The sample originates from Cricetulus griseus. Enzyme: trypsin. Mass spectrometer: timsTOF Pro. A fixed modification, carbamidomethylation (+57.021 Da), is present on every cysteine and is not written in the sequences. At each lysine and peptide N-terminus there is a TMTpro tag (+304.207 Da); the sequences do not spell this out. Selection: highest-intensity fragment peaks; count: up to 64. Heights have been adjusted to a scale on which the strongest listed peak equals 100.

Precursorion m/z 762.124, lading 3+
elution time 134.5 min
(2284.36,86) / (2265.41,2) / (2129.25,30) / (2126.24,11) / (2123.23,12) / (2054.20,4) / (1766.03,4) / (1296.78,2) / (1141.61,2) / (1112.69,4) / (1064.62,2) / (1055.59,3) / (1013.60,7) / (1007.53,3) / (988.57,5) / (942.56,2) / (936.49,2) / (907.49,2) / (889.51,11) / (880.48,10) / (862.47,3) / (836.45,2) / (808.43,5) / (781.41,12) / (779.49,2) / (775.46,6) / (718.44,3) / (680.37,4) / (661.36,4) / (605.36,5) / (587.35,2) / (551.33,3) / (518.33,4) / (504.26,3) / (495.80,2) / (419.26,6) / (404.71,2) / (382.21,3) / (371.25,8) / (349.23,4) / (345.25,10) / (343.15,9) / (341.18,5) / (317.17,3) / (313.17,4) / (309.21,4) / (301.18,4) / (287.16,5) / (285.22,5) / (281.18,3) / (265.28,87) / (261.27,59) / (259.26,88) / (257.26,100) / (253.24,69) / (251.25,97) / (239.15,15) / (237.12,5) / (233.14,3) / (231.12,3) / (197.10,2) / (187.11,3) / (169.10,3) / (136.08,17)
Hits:
1) NVSLGNVLAVAYATKR - 90%
Mods: only the fixed ones
Chemical formula: C90[13C]14H176N24[15N]4O28
Calculated monoisotopic mass: 2283.3560 Da
Backbone bonds with an ion: 11 of 15
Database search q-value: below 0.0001
Order not shown by the fragments: L8-A9, A13-R16
Explained peaks:
| m/z | ion |
|---|---|
| 779.49 | y4 |
| 942.56 | y5 |
| 1013.60 | y6 |
| 1112.69 | y7 |
| 1296.78 | y9 |
| 419.26 | b1 |
| 518.33 | b2 |
| 605.36 | b3 |
| 718.44 | b4 |
| 775.46 | b5 |
| 889.51 | b6 |
| 988.57 | b7 |
| 587.35 | b3-18 |
| 2284.36 | p |
| 136.08 | imm. Y |